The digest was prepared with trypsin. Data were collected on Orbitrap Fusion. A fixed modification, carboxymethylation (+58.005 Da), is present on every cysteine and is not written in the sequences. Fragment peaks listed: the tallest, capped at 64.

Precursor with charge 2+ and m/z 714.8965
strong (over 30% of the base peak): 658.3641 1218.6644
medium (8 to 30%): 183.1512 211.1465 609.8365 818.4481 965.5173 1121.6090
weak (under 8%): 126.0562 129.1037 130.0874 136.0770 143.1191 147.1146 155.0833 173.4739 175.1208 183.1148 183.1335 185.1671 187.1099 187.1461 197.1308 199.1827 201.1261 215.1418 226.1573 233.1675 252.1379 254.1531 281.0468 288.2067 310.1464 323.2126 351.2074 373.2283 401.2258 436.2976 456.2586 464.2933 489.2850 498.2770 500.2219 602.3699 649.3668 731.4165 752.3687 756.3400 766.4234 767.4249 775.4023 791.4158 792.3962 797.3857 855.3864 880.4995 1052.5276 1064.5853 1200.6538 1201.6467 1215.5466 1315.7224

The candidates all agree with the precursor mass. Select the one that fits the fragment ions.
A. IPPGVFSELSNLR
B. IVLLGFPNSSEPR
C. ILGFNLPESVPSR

Answer: A
Compare the matched b and y ions: 15 for A, 3 for B and 3 for C.

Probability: 99%
Labelled peaks: int(PG) = 155.0833, y1 = 175.1208, int(LS-H2O) = 183.1148, a2 = 183.1512, int(LS) = 201.1261, b2 = 211.1465, int(PPG) = 252.1379, int(PGV) = 254.1531, y2 = 288.2067, int(PPGV) = 351.2074, int(PGVF) = 401.2258, a5 = 436.2976, b5 = 464.2933, y4 = 489.2850, int(PPGVF) = 498.2770, y5 = 602.3699, y11^2 = 609.8365, y12^2 = 658.3641, y6 = 731.4165, y7 = 818.4481, y8 = 965.5173, y9 = 1064.5853, y10 = 1121.6090, y11-H2O = 1200.6538, y11-NH3 = 1201.6467, y11 = 1218.6644, y12 = 1315.7224